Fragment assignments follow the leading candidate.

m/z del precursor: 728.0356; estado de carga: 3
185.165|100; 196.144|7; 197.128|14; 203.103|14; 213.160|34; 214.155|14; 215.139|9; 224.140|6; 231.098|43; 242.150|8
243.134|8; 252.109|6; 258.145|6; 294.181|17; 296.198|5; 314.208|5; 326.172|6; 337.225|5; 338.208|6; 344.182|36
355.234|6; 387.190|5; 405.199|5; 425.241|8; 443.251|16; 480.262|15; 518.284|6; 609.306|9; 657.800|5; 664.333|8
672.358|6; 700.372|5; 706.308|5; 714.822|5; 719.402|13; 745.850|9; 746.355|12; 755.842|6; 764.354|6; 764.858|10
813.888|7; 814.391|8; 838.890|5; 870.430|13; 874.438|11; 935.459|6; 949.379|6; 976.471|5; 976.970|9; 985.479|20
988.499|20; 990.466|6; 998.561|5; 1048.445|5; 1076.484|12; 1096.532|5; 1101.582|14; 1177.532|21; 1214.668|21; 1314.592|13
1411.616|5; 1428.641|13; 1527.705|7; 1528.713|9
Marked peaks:
y2: 294.181
y3: 480.262
y4: 609.306
y8: 1076.484
y9: 1177.532
y10: 1314.592
y10++: 657.800
y11: 1428.641
y11++: 714.822
y12: 1527.705
y12++: 764.354
y13++: 813.888
y14++: 870.430
y16++: 985.479
b2: 213.160
b3: 314.208
b4: 443.251
y11-NH3: 1411.616
y11-NH3++: 706.308
y12-NH3++: 755.842
y16-H2O++: 976.471
y16-NH3++: 976.970
b3-H2O: 296.198
b4-H2O: 425.241
a2: 185.165
int IT-H2O: 197.128
int TE-CO: 203.103
int IT: 215.139
int TE: 231.098
int EL: 243.134
int NH: 252.109
int ITE-H2O: 326.172
int ITE: 344.182
y12++ isotope: 764.858
y13++ isotope: 814.391
y12 isotope: 1528.713
Shortlist:
* VITELVVNHTSDQHEWFK - high
Modified residues: none
Molecular formula: C99H148N26O30
Error: -0.2 ppm
Share of listed intensity explained: 69%
Bonds covered: 12 of 17
Protein: Maltokinase (treS, Q8KAR7)
Residues: 106-123
Observed mass: 2181.085 Da
Probably co-isolated: QLLINNLEIEEK, 2+, precursor 728.41. Ions: b2 242.150, b3 355.234, y3 405.199, y4 518.284, y8 988.499, y9 1101.582, y10 1214.668

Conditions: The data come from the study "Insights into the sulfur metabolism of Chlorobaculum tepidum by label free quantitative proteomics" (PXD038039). Source species: Chlorobaculum tepidum TLS. Label-free proteomics of the green sulfur bacterium Chlorobaculum tepidum at different metabolic states: sulfur production (10 h), start (20 h) and end (40 h) of sulfur consumption after incubation. Whole cell lysates and purified extracellular sulfur globules were analysed. The sample: material: whole cell lysate; time: 20 hours post incubation. The enzyme used for digestion was trypsin. MS2 fragmentation method: HCD.